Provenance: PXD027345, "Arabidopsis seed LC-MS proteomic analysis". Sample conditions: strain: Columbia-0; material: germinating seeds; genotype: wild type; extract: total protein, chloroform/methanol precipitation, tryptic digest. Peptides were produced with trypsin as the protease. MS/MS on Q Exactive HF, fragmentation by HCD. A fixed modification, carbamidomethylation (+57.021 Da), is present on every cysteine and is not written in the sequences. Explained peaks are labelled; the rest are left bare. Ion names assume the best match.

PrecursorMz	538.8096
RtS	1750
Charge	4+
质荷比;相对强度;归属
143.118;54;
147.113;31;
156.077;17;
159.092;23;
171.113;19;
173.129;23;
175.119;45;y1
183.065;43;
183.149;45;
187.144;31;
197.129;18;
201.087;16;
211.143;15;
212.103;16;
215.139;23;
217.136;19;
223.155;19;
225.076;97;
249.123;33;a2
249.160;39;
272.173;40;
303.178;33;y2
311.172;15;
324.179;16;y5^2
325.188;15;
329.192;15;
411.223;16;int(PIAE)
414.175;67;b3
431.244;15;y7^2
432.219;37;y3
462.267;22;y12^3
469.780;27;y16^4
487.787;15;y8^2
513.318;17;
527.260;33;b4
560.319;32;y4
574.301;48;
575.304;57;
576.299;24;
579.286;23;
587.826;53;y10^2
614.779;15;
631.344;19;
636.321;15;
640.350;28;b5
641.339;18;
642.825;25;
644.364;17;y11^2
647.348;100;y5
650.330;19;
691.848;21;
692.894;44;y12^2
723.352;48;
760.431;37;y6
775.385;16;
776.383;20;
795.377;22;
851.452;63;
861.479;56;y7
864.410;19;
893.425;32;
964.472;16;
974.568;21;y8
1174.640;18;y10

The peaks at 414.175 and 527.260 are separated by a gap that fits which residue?
Observed difference: 113.085. Matching residue: leucine or isoleucine (L/I). Residue mass: 113.084.

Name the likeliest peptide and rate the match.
{"FEHILKPIAEITISKEQR": 0.99}